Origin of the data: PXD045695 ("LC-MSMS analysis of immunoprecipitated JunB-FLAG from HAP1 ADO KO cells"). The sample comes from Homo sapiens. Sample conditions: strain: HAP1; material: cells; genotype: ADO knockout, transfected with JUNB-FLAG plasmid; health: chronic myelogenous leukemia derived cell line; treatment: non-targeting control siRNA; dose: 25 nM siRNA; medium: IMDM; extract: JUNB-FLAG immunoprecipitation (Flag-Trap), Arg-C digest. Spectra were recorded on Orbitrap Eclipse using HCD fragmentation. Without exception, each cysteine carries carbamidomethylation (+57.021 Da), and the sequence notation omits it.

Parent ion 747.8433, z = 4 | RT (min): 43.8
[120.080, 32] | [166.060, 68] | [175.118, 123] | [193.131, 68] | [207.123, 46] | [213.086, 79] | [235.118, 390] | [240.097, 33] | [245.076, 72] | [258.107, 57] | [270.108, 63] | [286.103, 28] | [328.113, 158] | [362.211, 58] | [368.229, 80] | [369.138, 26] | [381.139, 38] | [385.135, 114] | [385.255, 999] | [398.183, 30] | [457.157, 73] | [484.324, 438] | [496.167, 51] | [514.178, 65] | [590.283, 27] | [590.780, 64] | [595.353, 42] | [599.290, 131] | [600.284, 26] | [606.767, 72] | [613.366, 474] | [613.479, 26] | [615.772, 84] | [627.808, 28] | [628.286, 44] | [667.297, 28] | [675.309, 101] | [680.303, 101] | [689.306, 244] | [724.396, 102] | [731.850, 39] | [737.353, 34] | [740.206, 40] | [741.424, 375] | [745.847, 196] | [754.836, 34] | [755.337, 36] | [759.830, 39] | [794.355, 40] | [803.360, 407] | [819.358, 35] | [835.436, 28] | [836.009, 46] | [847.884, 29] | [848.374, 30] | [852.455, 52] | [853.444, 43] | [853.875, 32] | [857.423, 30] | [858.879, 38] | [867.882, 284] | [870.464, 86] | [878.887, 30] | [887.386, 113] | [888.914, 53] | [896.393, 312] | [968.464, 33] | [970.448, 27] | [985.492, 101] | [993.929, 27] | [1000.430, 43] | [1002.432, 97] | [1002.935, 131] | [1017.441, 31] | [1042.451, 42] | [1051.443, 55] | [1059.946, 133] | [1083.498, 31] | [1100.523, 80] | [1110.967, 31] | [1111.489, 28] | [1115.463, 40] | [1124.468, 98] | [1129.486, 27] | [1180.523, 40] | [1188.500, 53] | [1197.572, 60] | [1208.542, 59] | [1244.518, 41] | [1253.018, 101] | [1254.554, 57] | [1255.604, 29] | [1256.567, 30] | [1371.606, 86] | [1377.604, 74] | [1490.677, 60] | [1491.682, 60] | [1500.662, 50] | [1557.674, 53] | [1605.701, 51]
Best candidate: PHYTEERESTFLDEGPDDEQEVPLR
How sure: confident
Chemical formula: C128H190N34O49; Calculated monoisotopic mass: 2987.3421 Da; Mass error: +0.7 ppm; Matched intensity: 81%; From protein: Microtubule-associated protein 1A (MAP1A, P78559); Location: 1719-1743; Protein's organism: Homo sapiens; Precursor neutral mass: 2987.344 Da
Marked peaks: 385.26 = y3; 613.37 = y5; 484.32 = y4; 803.36 = b13²⁺; 235.12 = b2; 741.42 = y6; 896.39 = b15²⁺; 867.88 = b14²⁺; 689.31 = b11²⁺; 745.85 = b12²⁺; 328.11 = internal PDD; 1059.95 = b18²⁺; 599.29 = y10²⁺; 1002.94 = b17²⁺ 13C; 175.12 = y1; 385.14 = internal GPDD; 887.39 = b15-H2O²⁺; 724.40 = y6-NH3; 1253.02 = b21²⁺; 680.30 = b11-H2O²⁺; 985.49 = y8; 1124.47 = b19²⁺; 1002.43 = b17²⁺; 870.46 = y7; 615.77 = b10²⁺; 1100.52 = y9; 368.23 = y3-NH3; 213.09 = internal PD; 1377.60 = b11; 457.16 = internal PDDE; 245.08 = internal DE; 606.77 = b10-H2O²⁺; 193.13 = y3²⁺; 590.78 = y10-NH3²⁺; 270.11 = internal GPD; 1197.57 = y10; 1491.68 = b12 13C; 1490.68 = b12; 362.21 = y6-H2O²⁺; 258.11 = internal EQ; 1188.50 = b20²⁺; 852.46 = y7-H2O; 1605.70 = b13; 207.12 = a2; 853.44 = y7-NH3; 1042.45 = b8; 595.35 = y5-H2O; 794.36 = b13-H2O²⁺; 1115.46 = b19-H2O²⁺; 858.88 = b14-H2O²⁺; 968.46 = y8-NH3; 240.10 = internal EQ-H2O; 120.08 = immonium F; 1083.50 = y9-NH3; 398.18 = b3; 1129.49 = b9; 590.28 = y10-H2O²⁺